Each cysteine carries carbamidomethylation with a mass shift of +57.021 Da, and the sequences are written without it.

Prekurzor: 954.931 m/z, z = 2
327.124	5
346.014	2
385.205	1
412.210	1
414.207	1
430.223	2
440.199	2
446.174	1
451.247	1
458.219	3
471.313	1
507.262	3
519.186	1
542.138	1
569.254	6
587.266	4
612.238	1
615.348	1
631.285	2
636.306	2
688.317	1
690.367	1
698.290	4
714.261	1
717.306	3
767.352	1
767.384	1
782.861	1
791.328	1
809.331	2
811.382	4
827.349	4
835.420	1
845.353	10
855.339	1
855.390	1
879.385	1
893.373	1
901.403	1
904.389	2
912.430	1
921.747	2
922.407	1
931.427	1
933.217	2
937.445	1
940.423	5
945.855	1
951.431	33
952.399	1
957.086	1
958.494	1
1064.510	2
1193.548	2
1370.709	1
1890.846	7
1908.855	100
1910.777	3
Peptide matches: {"EGTGIEEEIPSMEGQFR": "99%"}
Molecular formula: C80H125N21O31S
Matched intensity: 76%
Observed mass: 1907.847 Da
Annotation: 1908.855: precursor, 951.431: y8, 845.353: b8, 569.254: b6-H2O, 940.423: b9-H2O, 327.124: b4-H2O, 587.266: b6, 827.349: b8-H2O, 698.290: b7-H2O, 811.382: y14(2+), 458.219: b5, 507.262: y4, 717.306: y12-H2O(2+), 636.306: y5, 1064.510: y9, 1193.548: y10, 767.352: y6, 782.861: y13(2+)

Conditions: Protein cleavage by trypsin.